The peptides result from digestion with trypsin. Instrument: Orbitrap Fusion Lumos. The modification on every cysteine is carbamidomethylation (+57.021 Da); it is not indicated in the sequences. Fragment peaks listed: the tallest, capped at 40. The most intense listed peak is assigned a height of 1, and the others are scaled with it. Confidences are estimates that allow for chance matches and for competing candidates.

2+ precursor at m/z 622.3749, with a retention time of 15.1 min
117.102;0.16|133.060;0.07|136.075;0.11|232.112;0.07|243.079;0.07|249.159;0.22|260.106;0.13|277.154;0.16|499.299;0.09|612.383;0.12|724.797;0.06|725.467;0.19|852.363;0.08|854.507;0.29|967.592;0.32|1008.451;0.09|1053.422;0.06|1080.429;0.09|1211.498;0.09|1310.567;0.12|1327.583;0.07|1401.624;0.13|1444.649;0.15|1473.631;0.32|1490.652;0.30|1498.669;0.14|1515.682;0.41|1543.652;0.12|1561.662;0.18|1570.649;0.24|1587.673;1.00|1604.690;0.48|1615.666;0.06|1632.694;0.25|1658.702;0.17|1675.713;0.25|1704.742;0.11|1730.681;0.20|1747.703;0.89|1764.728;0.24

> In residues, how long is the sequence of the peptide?
10 residues in total.

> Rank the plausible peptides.
#1 LYIELLNLPR 0.99

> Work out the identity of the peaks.
967.592 y8; 854.507 y7; 249.159 a2; 725.467 y6; 277.154 b2; 612.383 y5; 136.075 Imm-Y; 499.299 y4

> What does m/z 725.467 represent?
Peak at m/z 725.467, assigned y6: the last 6 residues (LLNLPR), charge 1+.